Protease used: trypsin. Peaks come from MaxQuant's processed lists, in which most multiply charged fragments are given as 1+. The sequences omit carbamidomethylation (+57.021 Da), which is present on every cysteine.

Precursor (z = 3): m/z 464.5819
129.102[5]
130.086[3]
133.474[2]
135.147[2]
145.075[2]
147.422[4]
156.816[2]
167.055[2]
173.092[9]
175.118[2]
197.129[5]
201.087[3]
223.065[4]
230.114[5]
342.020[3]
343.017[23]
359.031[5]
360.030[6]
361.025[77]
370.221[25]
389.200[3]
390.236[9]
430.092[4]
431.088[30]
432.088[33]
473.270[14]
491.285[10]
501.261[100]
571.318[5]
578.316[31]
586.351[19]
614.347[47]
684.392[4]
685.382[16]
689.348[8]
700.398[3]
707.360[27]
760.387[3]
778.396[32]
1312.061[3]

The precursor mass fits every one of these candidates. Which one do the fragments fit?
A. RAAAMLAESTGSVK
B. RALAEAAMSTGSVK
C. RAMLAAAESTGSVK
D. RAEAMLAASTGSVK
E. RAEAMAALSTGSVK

RAAAMLAESTGSVK, choice A. Matched ions (b and y): 9 for A, 3 for B, 7 for C, 3 for D and 3 for E.

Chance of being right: 0.99
Matched peaks: 501.261: b5, 614.347: b6, 778.396: y8, 578.316: y6, 707.360: y7, 370.221: b4, 586.351: a6, 685.382: b7, 473.270: y5-H2O, 491.285: y5, 173.092: internal AE-CO, 390.236: y4, 689.348: y7-H2O, 129.102: y1-H2O, 760.387: y8-H2O, 201.087: internal AE, 130.086: y1-NH3